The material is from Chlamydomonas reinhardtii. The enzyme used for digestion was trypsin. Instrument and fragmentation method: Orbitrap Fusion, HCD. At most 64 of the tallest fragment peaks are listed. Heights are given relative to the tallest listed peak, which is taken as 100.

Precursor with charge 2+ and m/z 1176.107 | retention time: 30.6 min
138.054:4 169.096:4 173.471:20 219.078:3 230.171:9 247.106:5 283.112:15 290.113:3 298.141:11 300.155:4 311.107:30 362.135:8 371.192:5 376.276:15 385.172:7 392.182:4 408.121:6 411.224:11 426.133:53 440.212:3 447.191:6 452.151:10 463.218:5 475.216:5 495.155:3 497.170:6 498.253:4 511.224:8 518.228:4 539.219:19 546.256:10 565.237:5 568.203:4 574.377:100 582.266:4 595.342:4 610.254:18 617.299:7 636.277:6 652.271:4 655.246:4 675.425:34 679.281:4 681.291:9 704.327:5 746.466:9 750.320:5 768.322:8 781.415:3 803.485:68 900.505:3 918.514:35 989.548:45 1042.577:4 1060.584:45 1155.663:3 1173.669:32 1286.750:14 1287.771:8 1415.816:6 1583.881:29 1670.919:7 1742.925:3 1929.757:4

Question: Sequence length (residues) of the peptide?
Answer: It has 21 residues.

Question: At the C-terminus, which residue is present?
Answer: Residue: lysine (K).

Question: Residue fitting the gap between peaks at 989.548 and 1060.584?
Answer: Difference 71.036, in line with alanine (A) (residue mass 71.037).

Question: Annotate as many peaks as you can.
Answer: 376.28: y_1 +K[TMT6plex], 574.38: y_3 +PT, 675.43: y_4 +T, 746.47: y_5 +A, 803.49: y_6 +G, 918.51: y_7 +D, 989.55: y_8 +A, 1060.58: y_9 +A, 1173.67: y_10 +L, 1286.75: y_11 +I, 1583.88: y_14 +PAE, 1670.92: y_15 +S, 311.11: b_2 +M[Oxidation]Y, 426.13: b_3 +D, 539.22: b_4 +L, 610.25: b_5 +A, 681.29: b_6 +A, 768.32: b_7 +S, 900.51: y_7-H2O, 1042.58: y_9-H2O, 1155.66: y_10-H2O, 247.11: b_2-CH4SO, 362.14: b_3-CH4SO, 408.12: b_3-H2O, 475.22: b_4-CH4SO, 546.26: b_5-CH4SO, 704.33: b_7-CH4SO, 750.32: b_7-H2O, 283.11: a_2, 511.22: a_4, 169.10: internal PA, 298.14: internal PAE, 300.16: internal DLA, 371.19: internal DLAA, 385.17: internal SPAE, 392.18: internal YDL, 411.22: internal PAEI, 463.22: internal YDLA, 595.34: internal PAEILA, 230.17: intact tag

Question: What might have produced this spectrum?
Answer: M[Oxidation]YDLAASPAEILAADGATPTK[TMT6plex]
Conf.: near certain

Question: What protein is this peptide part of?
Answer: Uncharacterized protein (CHLRE_09g392867v5, A0A2K3DCH9), residues 2869 to 2889; the same sequence is also encoded elsewhere (other genes: 1).

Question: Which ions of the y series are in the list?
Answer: y1, y3, y4, y5, y6, y7, y8, y9, y10, y11, y14 and y15.